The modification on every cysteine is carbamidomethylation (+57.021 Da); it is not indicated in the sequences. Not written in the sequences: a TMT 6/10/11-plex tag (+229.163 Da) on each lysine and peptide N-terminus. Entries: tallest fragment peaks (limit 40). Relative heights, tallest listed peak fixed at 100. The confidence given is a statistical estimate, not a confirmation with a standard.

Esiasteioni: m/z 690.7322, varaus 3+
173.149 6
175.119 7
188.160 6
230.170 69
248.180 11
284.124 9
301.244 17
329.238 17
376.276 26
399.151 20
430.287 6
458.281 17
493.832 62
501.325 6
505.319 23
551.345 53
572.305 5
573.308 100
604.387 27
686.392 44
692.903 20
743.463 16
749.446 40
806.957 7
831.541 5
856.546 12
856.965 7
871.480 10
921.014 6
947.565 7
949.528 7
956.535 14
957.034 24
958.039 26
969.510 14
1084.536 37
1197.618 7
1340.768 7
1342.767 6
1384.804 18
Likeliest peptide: VEDLPADDILRVEK 99%
PTMs: only the fixed ones | Chemical formula: C86[13C]8H158N20[15N]2O29 | Calculated mass: 2069.1774 Da | Share of listed intensity explained: 82% | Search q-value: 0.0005 | From protein: Dysferlin (DYSF, O75923) | Position in protein: 572-585
Matched peaks:
b3	573.308
tag ion	230.170
y6++	493.832
y7++	551.345
b4	686.392
y11++	749.446
b8	1084.536
y3	604.387
y1	376.276
y2	505.319
y10++	692.903
int. PADD	399.151
y10	1384.804
b2	458.281
b1	329.238
a1	301.244
y4-NH3	743.463
b7	969.510
y5-NH3	856.546
y13++	871.480
int. PAD	284.124
y12++	806.957
b9	1197.618
a2	430.287

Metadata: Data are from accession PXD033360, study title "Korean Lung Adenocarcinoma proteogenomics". Sample species: Homo sapiens. Sample details: material: lung tissue; clinical group: never-smoker lung adenocarcinoma without EGFR or ALK alteration; extract: tryptic peptides, high-pH reversed-phase fraction, global proteome; fraction: 7. Proteolysis: trypsin. The peptide ions were fragmented by HCD; the mass spectrometer was Q Exactive.